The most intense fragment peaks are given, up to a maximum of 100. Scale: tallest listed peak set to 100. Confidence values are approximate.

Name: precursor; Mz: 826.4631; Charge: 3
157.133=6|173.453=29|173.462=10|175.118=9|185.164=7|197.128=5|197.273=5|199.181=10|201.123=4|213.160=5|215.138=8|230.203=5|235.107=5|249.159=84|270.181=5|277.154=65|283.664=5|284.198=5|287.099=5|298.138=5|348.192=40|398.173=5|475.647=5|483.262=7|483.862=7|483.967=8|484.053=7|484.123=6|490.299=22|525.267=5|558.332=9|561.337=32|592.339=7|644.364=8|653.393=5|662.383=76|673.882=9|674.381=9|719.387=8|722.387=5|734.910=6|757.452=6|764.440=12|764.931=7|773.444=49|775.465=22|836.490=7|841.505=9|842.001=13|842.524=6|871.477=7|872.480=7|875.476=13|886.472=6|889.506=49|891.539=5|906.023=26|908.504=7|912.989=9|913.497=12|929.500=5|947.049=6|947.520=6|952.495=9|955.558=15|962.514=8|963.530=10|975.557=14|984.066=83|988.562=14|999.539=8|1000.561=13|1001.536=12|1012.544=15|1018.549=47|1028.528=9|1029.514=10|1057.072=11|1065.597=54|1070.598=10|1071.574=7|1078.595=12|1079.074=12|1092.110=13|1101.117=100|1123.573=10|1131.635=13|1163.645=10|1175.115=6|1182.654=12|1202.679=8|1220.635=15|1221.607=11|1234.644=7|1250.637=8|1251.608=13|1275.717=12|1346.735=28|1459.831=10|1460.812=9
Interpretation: LYAYGVERPLLAIENLTATTLR [confident, 99%]
Chemical formula: C113H185N29O33 | Calculated mass: 2476.3690 Da | Precursor mass error: -0.6 ppm | Explained intensity: 65% | Backbone bonds with an ion: 18 of 21 | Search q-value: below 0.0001 | Order not shown by the fragments: T19-L21
Fragment matches: 175.12 (y1); 490.30 (y4); 561.34 (y5); 662.38 (y6); 775.47 (y7); 889.51 (y8); 1018.55 (y9); 1131.64 (y10); 1202.68 (y11); 841.51 (y15(2+)); 906.02 (y16(2+)); 955.56 (y17(2+)); 984.07 (y18(2+)); 1065.60 (y19(2+)); 1101.12 (y20(2+)); 1182.65 (y21(2+)); 277.15 (b2); 348.19 (b3); 952.50 (b8); 525.27 (b9(2+)); 1275.72 (b11); 1346.74 (b12); 673.88 (b12(2+)); 1459.83 (b13); 908.50 (b16(2+)); 644.36 (y6-H2O); 757.45 (y7-H2O); 872.48 (y8-NH3); 1000.56 (y9-H2O); 1001.54 (y9-NH3); 947.05 (y17-NH3(2+)); 975.56 (y18-NH3(2+)); 1057.07 (y19-NH3(2+)); 1092.11 (y20-H2O(2+)); 249.16 (a2); 197.13 (int. LT-H2O); 215.14 (int. LT); 235.11 (int. YA); 398.17 (int. YAY); 674.38 (b12(2+) iso1); 842.00 (y15(2+) iso1)

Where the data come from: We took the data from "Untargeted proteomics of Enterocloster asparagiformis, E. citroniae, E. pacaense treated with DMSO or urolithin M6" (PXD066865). Sample details: material: cell lysate; treatment: vehicle (DMSO); time: 4 h. Protease for the digest: trypsin. Mass spectrometer used: Orbitrap Fusion.